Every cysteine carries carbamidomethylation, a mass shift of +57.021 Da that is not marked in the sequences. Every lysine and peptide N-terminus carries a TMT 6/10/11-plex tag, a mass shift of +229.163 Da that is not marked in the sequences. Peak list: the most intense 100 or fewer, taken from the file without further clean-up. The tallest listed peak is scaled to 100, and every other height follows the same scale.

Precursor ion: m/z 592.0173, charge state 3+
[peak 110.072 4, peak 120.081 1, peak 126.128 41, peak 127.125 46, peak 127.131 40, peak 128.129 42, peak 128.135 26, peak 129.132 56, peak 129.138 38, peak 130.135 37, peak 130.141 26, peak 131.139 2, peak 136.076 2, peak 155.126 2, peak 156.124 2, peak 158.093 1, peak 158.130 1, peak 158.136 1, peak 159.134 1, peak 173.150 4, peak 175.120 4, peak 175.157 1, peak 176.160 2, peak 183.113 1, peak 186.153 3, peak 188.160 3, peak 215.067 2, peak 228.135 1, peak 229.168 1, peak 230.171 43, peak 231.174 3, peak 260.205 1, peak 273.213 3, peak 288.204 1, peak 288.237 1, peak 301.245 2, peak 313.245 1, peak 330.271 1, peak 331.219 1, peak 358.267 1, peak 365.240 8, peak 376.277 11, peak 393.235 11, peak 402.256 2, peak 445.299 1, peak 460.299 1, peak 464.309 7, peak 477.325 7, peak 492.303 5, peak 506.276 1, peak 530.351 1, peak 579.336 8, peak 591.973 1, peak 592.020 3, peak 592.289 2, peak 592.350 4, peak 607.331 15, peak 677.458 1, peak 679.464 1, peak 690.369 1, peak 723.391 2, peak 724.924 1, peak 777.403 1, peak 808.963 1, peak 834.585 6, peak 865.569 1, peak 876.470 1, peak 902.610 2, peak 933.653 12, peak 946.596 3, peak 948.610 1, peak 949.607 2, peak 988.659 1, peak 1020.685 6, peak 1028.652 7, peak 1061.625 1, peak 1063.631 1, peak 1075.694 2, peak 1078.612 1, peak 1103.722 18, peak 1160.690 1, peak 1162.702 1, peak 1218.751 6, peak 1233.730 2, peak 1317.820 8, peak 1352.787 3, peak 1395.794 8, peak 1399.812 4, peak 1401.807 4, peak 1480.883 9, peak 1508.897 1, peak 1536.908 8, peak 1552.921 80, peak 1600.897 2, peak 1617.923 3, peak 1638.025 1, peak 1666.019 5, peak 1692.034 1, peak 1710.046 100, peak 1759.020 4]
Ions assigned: 376.277 y1 +K, 477.325 y2 +T, 834.585 y3 +K, 933.653 y4 +V, 1020.685 y5 +S, 393.235 b1 +Y, 492.303 b2 +V, 607.331 b3 +D, 358.267 y1-H2O, 460.299 y2-NH3, 1103.722 y6-CH4SO, 1218.751 y7-CH4SO, 1317.820 y8-CH4SO, 690.369 b4-CH4SO, 777.403 b5-CH4SO, 876.470 b6-CH4SO, 1233.730 b7-CH4SO, 365.240 a1, 464.309 a2, 579.336 a3, 592.020 p 3+, 136.076 Y immonium, 230.171 tag ion, 126.128 reporter, 127.125 reporter, 127.131 reporter, 128.129 reporter, 128.135 reporter, 129.132 reporter, 129.138 reporter, 130.135 reporter, 130.141 reporter, 131.139 reporter, 231.174 tag ion M+1, 592.350 p 3+ M+1
Top hit: YVDM(+15.99)SVKTK
Confidence in the match: confident
Mods: oxidation on M4
Chemical formula: C71[13C]12H139N14[15N]3O22S
Monoisotopic mass: 1773.0315 Da
Matched intensity: 63%
Cleavages seen: 8 of 8
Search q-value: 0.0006
Protein match: ATP synthase peripheral stalk subunit OSCP, mitochondrial (ATP5PO, P48047)
Precursor neutral mass: 1773.030 Da
Order not shown by the fragments: none

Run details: Origin (species): Homo sapiens. Proteins were subjected to digestion with trypsin. Note that the instrument was Q Exactive HF-X. These are deconvoluted peaks, so an ion of higher charge, the precursor included, can appear at its 1+ m/z.